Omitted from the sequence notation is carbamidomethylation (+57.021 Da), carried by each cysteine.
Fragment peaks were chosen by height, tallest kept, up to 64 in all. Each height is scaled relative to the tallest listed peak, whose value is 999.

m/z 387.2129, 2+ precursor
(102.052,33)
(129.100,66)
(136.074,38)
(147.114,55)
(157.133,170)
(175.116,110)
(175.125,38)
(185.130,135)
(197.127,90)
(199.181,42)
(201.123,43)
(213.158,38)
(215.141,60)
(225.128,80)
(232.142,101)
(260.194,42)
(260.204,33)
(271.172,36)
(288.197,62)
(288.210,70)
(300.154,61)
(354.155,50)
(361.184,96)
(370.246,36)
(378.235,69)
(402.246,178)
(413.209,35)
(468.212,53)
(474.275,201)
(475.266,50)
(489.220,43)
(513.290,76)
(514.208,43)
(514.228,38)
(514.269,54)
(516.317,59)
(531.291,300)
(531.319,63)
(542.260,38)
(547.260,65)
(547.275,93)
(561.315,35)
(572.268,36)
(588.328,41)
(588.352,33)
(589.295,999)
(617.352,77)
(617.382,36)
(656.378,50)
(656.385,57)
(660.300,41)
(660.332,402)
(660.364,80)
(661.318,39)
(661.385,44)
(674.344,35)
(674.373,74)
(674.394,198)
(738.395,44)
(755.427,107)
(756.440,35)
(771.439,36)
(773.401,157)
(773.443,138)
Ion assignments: 175.116 [y1 +R], 232.142 [y2 +G], 361.184 [y3 +E], 474.275 [y4 +L], 589.295 [y5 +D], 660.332 [y6 +A], 185.130 [b2 +LA], 300.154 [b3 +D], 572.268 [y5-NH3], 157.133 [a2]
Best hit: LADLEGR - very strong, 99%
Modified residues: none
Theoretical neutral mass: 772.4079 Da
Mass error: +4.3 ppm
Explained intensity: 40%
Bonds covered: 6 of 6
From protein: Intermediate filament protein A (A0A0K0DTC5)
Location: 345-351
Taxon: Strongyloides stercoralis
Observed mass: 772.411 Da

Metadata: Sample organism: Strongyloides stercoralis. Sample conditions: material: infective third-stage larvae (iL3); time: 3 days agar plate culture; extract: RapiGest SF in TEAB lysate, tryptic digest. Protease: trypsin. MS used: TripleTOF 5600.